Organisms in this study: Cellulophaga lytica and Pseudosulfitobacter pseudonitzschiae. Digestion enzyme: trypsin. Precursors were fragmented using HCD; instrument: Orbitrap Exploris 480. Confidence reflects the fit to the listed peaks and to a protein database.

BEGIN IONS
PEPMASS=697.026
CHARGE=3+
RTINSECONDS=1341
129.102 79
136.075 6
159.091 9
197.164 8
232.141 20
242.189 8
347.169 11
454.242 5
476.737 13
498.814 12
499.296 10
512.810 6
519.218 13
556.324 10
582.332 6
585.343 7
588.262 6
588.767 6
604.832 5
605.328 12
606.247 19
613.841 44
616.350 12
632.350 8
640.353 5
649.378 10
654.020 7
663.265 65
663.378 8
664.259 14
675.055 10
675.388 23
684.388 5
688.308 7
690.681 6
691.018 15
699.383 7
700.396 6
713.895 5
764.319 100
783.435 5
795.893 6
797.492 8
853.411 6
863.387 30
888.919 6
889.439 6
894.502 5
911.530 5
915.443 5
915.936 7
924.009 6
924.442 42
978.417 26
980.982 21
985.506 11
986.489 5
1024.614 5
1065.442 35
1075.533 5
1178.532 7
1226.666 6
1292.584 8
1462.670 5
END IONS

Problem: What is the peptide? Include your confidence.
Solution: KIAADKGINLSDVTGSGDN[Deamidated]GR [confident, 99%]

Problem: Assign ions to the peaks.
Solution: y_2 232.141; b_2 242.189; y_3 347.169; b_5 499.296; b_10++ 512.810; y_5 519.218; b_11++ 556.324; b_12-H2O++ 604.832; b_12-NH3++ 605.328; y_6 606.247; b_12++ 613.841; y_7 663.265; b_13++ 663.378; prec-H2O+++ 691.018; b_14++ 713.895; y_8 764.319; y_16++ 795.893; b_8 797.492; y_17++ 853.411; y_9 863.387; y_18++ 888.919; b_9-NH3 894.502; b_9 911.530; y_19-H2O++ 915.443; y_19-NH3++ 915.936; y_19++ 924.442; y_10 978.417; y_20++ 980.982; b_10 1024.614; y_11 1065.442; y_12 1178.532; b_12 1226.666; y_13 1292.584; y_15 1462.670